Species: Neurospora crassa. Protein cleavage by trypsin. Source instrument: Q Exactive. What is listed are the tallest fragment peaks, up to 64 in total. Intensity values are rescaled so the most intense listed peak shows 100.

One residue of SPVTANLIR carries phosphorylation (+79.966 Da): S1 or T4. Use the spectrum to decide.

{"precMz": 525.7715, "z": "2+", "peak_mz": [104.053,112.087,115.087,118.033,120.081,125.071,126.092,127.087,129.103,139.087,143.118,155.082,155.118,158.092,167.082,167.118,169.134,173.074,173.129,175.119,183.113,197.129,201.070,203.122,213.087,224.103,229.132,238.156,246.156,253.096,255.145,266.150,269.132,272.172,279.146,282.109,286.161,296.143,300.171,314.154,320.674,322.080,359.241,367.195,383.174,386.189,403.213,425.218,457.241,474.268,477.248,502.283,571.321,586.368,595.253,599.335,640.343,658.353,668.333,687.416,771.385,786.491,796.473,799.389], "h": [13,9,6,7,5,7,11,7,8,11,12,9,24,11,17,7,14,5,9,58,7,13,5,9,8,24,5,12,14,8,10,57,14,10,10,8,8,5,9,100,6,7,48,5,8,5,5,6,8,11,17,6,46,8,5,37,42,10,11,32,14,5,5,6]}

y6 at 687.416 and y7 at 786.491 will fit S1 but will not fit T4. The site of modification is S1; the peptide is S[Phospho]PVTANLIR.

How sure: confident, 99%
Explained peaks:
112.087 → R-NH3 immonium
158.092 → y1-NH3
167.082 → b2-H3PO4
175.119 → y1
266.150 → b3-H3PO4
367.195 → b4-H3PO4
586.368 → y5
687.416 → y6
786.491 → y7